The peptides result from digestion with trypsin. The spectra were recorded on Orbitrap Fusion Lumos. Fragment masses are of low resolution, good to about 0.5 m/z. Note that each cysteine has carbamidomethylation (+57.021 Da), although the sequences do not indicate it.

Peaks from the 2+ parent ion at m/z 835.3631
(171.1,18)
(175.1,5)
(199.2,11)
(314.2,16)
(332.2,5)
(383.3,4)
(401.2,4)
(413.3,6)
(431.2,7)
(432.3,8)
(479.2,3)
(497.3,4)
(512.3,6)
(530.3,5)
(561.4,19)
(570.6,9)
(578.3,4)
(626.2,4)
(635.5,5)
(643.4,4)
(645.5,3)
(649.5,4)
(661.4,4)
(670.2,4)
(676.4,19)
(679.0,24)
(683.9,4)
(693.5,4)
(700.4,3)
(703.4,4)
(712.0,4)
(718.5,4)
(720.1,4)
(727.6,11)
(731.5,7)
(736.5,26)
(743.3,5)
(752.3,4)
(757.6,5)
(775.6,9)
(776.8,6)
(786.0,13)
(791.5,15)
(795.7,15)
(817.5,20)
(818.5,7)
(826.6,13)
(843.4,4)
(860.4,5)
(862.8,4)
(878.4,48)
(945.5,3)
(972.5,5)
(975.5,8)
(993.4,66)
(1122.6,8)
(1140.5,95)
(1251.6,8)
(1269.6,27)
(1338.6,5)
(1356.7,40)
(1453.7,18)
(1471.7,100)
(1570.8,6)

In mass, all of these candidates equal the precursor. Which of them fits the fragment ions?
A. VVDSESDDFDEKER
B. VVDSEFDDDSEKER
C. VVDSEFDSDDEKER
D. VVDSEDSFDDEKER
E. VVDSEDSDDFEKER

C fits best. Matching the b and y ions to the spectrum gives 19 for A, 21 for B, 23 for C, 21 for D and 19 for E.

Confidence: 99%
Identified fragments:
- 1471.7: y12
- 1140.5: y9
- 993.4: y8
- 878.4: y7
- 1356.7: y11
- 1269.6: y10
- 736.5: y12++
- 679.0: y11++
- 676.4: y5
- 561.4: y4
- 171.1: a2
- 1453.7: y12-H2O
- 314.2: b3
- 791.5: y6
- 786.0: y13++
- 826.6: precursor-H2O++
- 727.6: y12-H2O++
- 199.2: b2
- 570.6: y9++
- 1251.6: y10-H2O
- 432.3: y3
- 975.5: y8-H2O
- 1122.6: y9-H2O
- 1570.8: y13
- 512.3: b5-H2O
- 175.1: y1
- 530.3: b5
- 635.5: y10++
- 860.4: y7-H2O
- 649.5: a6
- 683.9: b12++
- 401.2: b4
- 497.3: y8++
- 383.3: b4-H2O